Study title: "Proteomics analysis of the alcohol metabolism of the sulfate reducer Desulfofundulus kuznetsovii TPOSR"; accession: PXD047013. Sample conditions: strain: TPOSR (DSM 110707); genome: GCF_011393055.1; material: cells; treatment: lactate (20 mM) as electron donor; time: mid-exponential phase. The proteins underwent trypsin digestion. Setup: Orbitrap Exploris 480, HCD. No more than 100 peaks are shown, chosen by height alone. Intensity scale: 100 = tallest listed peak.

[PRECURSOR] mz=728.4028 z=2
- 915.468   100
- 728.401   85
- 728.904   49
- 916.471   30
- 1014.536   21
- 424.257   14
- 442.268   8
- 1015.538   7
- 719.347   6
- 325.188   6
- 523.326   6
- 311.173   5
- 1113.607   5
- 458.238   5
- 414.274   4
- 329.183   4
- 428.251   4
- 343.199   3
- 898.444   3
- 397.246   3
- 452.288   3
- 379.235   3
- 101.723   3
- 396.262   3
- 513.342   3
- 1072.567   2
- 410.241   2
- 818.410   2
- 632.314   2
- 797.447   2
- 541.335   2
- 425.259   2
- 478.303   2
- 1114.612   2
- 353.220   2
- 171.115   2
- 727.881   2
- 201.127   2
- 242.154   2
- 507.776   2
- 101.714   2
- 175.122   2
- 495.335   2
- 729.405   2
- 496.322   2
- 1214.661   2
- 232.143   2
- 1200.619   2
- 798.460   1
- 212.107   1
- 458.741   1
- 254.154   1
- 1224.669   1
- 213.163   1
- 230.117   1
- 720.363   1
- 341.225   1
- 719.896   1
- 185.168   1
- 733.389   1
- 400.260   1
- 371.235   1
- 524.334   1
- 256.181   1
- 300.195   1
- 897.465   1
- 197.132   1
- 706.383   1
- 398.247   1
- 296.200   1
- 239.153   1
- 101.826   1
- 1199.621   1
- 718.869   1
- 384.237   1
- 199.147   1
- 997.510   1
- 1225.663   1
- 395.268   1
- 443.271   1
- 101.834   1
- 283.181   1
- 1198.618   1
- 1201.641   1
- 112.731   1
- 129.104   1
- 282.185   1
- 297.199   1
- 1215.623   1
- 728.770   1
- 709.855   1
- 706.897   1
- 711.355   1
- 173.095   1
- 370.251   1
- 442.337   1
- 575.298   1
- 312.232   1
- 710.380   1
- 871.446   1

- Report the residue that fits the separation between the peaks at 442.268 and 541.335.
  Here the gap is 99.067, a match for valine (V) with its residue mass of 99.068.

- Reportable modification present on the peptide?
  Nope.

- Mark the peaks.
  175.122 is y1; 575.298 is y5; 632.314 is y6; 719.347 is y7; 818.410 is y8; 915.468 is y9; 458.238 is y9(2+); 1014.536 is y10; 507.776 is y10(2+); 1113.607 is y11; 1214.661 is y12; 171.115 is b2; 242.154 is b3; 343.199 is b4; 442.268 is b5; 541.335 is b6; 897.465 is y9-18; 898.444 is y9-17; 997.510 is y10-17; 325.188 is b4-18; 424.257 is b5-18; 523.326 is b6-18; 414.274 is a5; 513.342 is a6; 719.896 is precursor-17(2+); 728.401 is precursor(2+); 197.132 is VP internal; 199.147 is VV internal; 201.127 is TV internal; 282.185 is TVV-18 internal; 296.200 is VVP internal; 300.195 is TVV internal; 329.183 is GATV internal; 395.268 is VVPV internal; 397.246 is TVVP internal; 398.247 is TVVP internal M+1; 425.259 is b5-18 M+1; 443.271 is b5 M+1; 458.741 is y9(2+) M+1; 524.334 is b6-18 M+1; 728.904 is precursor(2+) M+1; 729.405 is precursor(2+) M+2; 916.471 is y9 M+1; 1015.538 is y10 M+1; 1114.612 is y11 M+1

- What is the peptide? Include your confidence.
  {"LGATVVPVSGGNTQR": "very strong, 99%"}

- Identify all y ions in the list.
  y1, y5, y6, y7, y8, y9, y10, y11 and y12.

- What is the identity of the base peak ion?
  m/z 915.468: y9, the last 9 residues (PVSGGNTQR), charge 1+.